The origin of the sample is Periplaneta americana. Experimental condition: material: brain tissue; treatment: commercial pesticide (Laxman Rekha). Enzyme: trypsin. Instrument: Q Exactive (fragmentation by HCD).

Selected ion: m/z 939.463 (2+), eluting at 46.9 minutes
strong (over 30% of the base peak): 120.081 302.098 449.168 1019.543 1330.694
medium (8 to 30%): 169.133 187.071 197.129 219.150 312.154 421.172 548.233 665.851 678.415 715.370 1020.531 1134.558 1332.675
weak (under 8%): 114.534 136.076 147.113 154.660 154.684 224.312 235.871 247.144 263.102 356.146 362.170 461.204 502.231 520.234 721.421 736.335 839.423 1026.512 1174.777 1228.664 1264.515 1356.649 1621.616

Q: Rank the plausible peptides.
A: {"DADFVPVDPEDIFLASK": 0.99}

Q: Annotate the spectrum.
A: 120.081: imm F, 147.113: y_1+, 169.133: internal-VP-CO, 187.071: b_2+, 197.129: internal-VP, 219.150: internal-FV-CO, 247.144: internal-FV, 263.102: internal-DF, 302.098: b_3+, 312.154: internal-PVD, 362.170: internal-DFV, 421.172: a_4+, 449.168: b_4+, 548.233: b_5+, 665.851: y_12++, 678.415: y_6+, 715.370: y_13++, 1019.543: y_9+, 1134.558: y_10+, 1330.694: y_12+

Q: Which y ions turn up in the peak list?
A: y1, y6, y9, y10, y12 and y13.

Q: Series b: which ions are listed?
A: b2, b3, b4 and b5.